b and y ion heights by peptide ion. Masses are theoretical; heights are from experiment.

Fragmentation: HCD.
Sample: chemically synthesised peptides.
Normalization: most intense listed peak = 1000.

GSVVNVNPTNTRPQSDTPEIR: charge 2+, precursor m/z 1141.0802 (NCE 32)
175.119|267 = y1+
244.129|55 = b3+
288.203|483 = y2+
343.198|21 = b4+
457.241|58 = b5+
514.298|114 = y4+
556.309|38 = b6+
615.346|1000 = y5+
650.336|18 = y11++
670.352|24 = b7+
806.408|101 = y14++
817.405|33 = y7+
912.964|36 = y16++
969.985|26 = y17++
1042.516|198 = y9+
1239.644|60 = b12+
1551.787|19 = b15+
1666.814|552 = b16+
1767.862|38 = b17+
1993.957|95 = b19+

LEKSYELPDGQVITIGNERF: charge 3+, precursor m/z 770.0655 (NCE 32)
166.086|206 = y1+
243.134|108 = b2+
322.187|48 = y2+
368.193|38 = y6++
451.230|60 = y3+
458.261|53 = b4+
565.273|113 = y4+
621.324|220 = b5+
622.294|758 = y5+
630.809|80 = b11++
680.343|65 = b12++
735.378|473 = y6+
750.367|119 = b6+
836.426|1000 = y7+
863.451|381 = b7+
949.510|734 = y8+
1048.579|204 = y9+
1260.611|151 = b11+
1359.679|67 = b12+

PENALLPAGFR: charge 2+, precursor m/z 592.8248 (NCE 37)
175.119|176 = y1+
227.103|496 = b2+
274.153|23 = y5++
322.187|19 = y2+
341.146|467 = b3+
379.209|47 = y3+
412.183|326 = b4+
450.246|50 = y4+
525.267|84 = b5+
547.299|1000 = y5+
638.351|19 = b6+
660.383|480 = y6+
773.467|386 = y7+
844.504|229 = y8+
958.547|480 = y9+
1087.589|210 = y10+